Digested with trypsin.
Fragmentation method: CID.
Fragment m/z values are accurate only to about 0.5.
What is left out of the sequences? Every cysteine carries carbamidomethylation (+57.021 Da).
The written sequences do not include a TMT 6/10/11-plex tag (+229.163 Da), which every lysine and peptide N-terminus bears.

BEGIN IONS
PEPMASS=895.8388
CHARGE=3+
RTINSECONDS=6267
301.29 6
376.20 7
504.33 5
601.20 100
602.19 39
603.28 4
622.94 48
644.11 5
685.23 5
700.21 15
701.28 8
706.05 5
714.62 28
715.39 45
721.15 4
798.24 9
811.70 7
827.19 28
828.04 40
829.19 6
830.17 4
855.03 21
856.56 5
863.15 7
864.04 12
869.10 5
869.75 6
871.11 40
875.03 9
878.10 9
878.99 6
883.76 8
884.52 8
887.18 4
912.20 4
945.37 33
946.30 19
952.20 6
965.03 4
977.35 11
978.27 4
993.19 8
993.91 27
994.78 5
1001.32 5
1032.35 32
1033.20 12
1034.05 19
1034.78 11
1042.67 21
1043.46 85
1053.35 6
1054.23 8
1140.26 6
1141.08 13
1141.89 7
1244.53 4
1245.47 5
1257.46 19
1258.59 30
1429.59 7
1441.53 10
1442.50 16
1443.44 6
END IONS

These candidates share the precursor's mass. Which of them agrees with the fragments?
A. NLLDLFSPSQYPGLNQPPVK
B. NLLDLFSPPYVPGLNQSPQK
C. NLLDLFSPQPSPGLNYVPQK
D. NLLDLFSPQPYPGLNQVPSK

The answer is C.

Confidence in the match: 99%
Annotated peaks:
| m/z | ion |
|---|---|
| 376.20 | y1 +K |
| 601.20 | y3 +PQ |
| 700.21 | y4 +V |
| 977.35 | y6 +NY |
| 1244.53 | y9 +PGL |
| 622.94 | y9^2+ |
| 715.39 | y11^2+ +PS |
| 827.19 | y13^2+ +PQ |
| 871.11 | y14^2+ +S |
| 1001.32 | y16^2+ +LF |
| 685.23 | b4 |
| 945.37 | b6 +LF |
| 1032.35 | b7 +S |
| 1257.46 | b9 +PQ |
| 1441.53 | b11 +PS |
| 721.15 | b11^2+ |
| 855.03 | b14^2+ +PGL |
| 993.91 | b16^2+ +NY |
| 1043.46 | b17^2+ +V |
| 1034.05 | b17-H2O^2+ |
| 798.24 | b5 or b13^2+ |
| 602.19 | y3 iso1 |
| 701.28 | y4 iso1 |
| 946.30 | b6 iso1 |
| 978.27 | y6 iso1 |
| 1033.20 | b7 iso1 |